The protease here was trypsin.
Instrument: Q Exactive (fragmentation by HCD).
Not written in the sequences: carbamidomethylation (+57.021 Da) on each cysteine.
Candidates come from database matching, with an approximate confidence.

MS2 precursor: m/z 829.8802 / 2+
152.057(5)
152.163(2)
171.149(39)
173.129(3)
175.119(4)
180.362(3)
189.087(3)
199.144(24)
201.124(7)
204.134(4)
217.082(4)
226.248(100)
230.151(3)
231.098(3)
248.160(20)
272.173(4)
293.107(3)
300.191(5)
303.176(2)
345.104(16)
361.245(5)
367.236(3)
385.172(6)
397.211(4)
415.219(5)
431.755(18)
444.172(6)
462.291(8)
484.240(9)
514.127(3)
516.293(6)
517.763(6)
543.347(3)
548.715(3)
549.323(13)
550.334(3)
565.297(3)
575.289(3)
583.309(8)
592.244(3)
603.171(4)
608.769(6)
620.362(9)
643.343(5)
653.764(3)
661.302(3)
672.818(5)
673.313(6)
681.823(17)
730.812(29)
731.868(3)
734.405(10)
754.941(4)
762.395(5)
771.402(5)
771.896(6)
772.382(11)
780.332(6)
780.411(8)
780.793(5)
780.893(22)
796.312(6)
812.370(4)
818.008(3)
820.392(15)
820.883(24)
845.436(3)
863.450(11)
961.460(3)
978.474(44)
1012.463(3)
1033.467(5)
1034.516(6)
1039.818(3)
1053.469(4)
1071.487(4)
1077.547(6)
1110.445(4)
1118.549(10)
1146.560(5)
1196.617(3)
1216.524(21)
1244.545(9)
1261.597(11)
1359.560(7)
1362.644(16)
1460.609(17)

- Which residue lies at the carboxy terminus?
  That is lysine (K).

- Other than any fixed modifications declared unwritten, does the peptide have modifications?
  Yes, the following: phosphorylation on S5.

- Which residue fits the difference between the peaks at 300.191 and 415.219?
  It works out to 115.028, which fits aspartate (D) (residue mass 115.027).

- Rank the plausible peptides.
  VVTDS[Phospho]VDENASTITK
Reliability: confident, 99%

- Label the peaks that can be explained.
  y2 at 248.16 | y3 at 361.25 | y4 at 462.29 | y5 at 549.32 | y6 at 620.36 | y7 at 734.41 | y8 at 863.45 | y9 at 978.47 | y10 at 1077.55 | y11 at 1244.55 | y12 at 1359.56 | y13 at 1460.61 | y13++ at 730.81 | b2 at 199.14 | b3 at 300.19 | b4 at 415.22 | b7 at 796.31 | b10 at 1110.45 | y2-H2O at 230.15 | y8-H2O at 845.44 | y11-H3PO4 at 1146.56 | y12-H3PO4 at 1261.60 | y13-H3PO4 at 1362.64 | y13-H3PO4++ at 681.82 | b4-H2O at 397.21 | b5-H3PO4 at 484.24 | b6-H3PO4 at 583.31 | b10-H3PO4 at 1012.46 | a2 at 171.15 | p-H3PO4++ at 780.89 | p-H2O++ at 820.88 | internal VT-CO at 173.13 | internal ST at 189.09 | internal VT at 201.12 | internal TD at 217.08